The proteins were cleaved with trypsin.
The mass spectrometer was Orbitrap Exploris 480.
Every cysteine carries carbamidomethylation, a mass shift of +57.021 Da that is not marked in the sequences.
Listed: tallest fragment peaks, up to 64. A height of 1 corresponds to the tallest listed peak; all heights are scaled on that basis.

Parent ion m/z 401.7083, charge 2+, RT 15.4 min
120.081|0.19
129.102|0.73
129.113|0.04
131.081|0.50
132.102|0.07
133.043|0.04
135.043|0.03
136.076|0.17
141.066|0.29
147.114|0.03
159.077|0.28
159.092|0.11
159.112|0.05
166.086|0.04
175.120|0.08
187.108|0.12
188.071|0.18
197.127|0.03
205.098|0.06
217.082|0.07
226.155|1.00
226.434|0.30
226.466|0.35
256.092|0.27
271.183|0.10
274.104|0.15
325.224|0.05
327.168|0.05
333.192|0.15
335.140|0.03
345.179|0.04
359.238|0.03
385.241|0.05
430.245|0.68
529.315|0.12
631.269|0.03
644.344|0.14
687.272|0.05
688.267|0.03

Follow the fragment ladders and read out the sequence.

Neutral mass 801.402 Da (precursor m/z 401.7083, 2+).

Here is the y series, read from the C-terminus and starting from water plus a proton (19.018):
y1 205.098: +186.080 = W
y2 333.192: +128.094 = K
y3 430.245: +97.053 = P
y4 529.315: +99.070 = V
y5 644.344: +115.029 = D
Step from the final y ion to the whole peptide (MH+): 158.07 = a gap that fits A + S, or G + T (order open)

b series, read from the N-terminus, starting from a proton (1.007):
b2 159.077: +158.070 = a gap that fits A + S, or G + T (order open)
b3 274.104: +115.027 = D

The steps fix (158.070 Da)DVPKW, where a mass stands for residues that they leave open.

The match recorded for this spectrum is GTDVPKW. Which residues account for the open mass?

GT accounts for the 158.070 gap (calc. 158.069).
Whole peptide: calculated 801.402 Da, measured 801.402.

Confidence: 99%
Fragment assignments: 205.098 = y1 | 333.192 = y2 | 430.245 = y3 | 529.315 = y4 | 644.344 = y5 | 159.077 = b2 | 274.104 = b3 | 141.066 = b2-H2O | 256.092 = b3-H2O | 131.081 = a2 | 197.127 = VP internal | 217.082 = TD internal | 226.155 = PK internal | 325.224 = VPK internal | 159.092 = imm(W)